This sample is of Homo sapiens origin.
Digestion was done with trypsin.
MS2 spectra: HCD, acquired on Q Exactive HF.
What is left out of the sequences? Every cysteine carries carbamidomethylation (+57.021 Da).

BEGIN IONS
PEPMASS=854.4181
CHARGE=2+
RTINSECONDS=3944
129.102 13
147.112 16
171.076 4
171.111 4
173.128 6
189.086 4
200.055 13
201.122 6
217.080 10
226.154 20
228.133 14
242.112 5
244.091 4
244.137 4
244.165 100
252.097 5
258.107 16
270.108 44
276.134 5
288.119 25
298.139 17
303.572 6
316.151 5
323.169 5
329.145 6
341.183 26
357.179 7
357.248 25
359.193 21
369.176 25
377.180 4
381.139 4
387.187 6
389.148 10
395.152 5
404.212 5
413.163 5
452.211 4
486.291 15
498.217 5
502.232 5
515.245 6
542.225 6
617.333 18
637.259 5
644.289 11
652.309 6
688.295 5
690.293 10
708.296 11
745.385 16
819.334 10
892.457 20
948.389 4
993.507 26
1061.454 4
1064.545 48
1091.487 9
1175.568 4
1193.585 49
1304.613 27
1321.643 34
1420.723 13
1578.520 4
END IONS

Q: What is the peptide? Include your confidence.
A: AN(deam)TVQEATFQMELPK
Match probability: 0.98

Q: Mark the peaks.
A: y1-H2O = 129.102, y1 = 147.112, TV-CO internal = 173.128, N(deam)T-CO internal = 189.086, TV internal = 201.122, N(deam)T internal = 217.080, y2-H2O = 226.154, VQ internal = 228.133, y2 = 244.165, QE internal = 258.107, b3-H2O = 270.108, FQ internal = 276.134, b3 = 288.119, N(deam)TV-H2O internal = 298.139, N(deam)TV internal = 316.151, QEA internal = 329.145, VQE internal = 357.179, y3 = 357.248, a4 = 359.193, b4-H2O = 369.176, TFQ internal = 377.180, b4 = 387.187, QME internal = 389.148, y4 = 486.291, b5-NH3 = 498.217, QMEL internal = 502.232, b5 = 515.245, y5 = 617.333, b6 = 644.289, y6 = 745.385, y7 = 892.457, y8 = 993.507, y9 = 1064.545, y10-H2O = 1175.568, y10 = 1193.585, y11-NH3 = 1304.613, y11 = 1321.643, y12 = 1420.723

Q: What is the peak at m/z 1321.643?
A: mz=1321.643; ion=y11; description=the last 11 residues (QEATFQMELPK), charge 1+

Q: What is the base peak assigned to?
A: m/z 244.165, ion y2, the last 2 residues (PK), charge 1+.

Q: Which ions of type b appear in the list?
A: b3, b4, b5 and b6.